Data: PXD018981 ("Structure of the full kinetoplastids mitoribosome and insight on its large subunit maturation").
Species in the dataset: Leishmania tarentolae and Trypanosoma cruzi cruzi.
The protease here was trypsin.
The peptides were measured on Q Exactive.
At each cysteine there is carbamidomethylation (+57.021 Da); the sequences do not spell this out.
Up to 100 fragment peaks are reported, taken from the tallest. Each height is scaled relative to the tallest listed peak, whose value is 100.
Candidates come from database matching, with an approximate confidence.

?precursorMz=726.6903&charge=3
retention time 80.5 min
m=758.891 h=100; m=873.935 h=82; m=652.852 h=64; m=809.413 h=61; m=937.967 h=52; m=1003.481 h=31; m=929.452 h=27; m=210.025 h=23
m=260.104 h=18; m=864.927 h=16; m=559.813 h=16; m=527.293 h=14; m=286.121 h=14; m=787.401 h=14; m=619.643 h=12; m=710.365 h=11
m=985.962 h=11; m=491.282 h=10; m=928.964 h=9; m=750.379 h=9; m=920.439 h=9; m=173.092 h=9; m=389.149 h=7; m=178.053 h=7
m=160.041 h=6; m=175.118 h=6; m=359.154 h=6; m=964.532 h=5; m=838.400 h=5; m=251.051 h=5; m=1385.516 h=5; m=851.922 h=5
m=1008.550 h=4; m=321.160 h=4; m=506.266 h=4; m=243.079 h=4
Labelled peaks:
| m/z | ion |
|---|---|
| 173.092 | b(2) |
| 175.118 | y(1) |
| 260.104 | int MQ |
| 286.121 | b(3)-H2O |
| 359.154 | int QET |
| 389.149 | int MQE |
| 491.282 | y(9)^2 |
| 527.293 | y(5) |
| 559.813 | y(10)^2 |
| 652.852 | y(11)^2 |
| 710.365 | y(12)^2 |
| 750.379 | y(13)-NH3^2 |
| 758.891 | y(13)^2 |
| 809.413 | y(14)^2 |
| 864.927 | y(15)-H2O^2 |
| 873.935 | y(15)^2 |
| 928.964 | y(16)-H2O^2 |
| 929.452 | y(16)-NH3^2 |
| 937.967 | y(16)^2 |
| 964.532 | y(9)-NH3 |
| 1003.481 | y(17)^2 |
Call: ATMQETPDWHGRLQPPSAR
Chance of being right: 99%
Alternative assignments: none found
Calculated monoisotopic mass: 2177.0436 Da
Precursor mass error: +2.5 ppm
Explained intensity: 83%
Neutral mass: 2177.049 Da